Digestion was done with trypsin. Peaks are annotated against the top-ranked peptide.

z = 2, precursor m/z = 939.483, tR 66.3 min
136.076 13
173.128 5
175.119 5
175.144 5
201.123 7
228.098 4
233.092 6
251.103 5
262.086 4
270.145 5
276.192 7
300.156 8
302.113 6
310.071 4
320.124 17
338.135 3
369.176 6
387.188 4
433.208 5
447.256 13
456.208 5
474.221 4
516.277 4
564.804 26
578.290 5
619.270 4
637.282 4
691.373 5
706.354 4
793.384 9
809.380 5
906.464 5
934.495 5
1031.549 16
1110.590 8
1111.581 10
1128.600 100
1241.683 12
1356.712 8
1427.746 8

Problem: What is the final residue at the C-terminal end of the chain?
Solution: The residue is arginine (R).

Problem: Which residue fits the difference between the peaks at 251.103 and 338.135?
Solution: gap=87.032; residue=serine (S); residue mass=87.032

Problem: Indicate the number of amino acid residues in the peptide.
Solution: 19 residues in total.

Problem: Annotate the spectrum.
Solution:
175.119: y1
578.290: y6
691.373: y7
934.495: y10
1031.549: y11
516.277: y11(2+)
1128.600: y12
564.804: y12(2+)
1241.683: y13
1356.712: y14
1427.746: y15
251.103: b2
338.135: b3
637.282: b6
1110.590: y12-H2O
1111.581: y12-NH3
233.092: b2-H2O
320.124: b3-H2O
433.208: b4-H2O
619.270: b6-H2O
173.128: internal SI-CO
201.123: internal SI
300.156: internal IAD
387.188: internal SIAD
136.076: Y immonium

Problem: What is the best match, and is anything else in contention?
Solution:
- YSSIADLPPGSVLGTSSAR: confident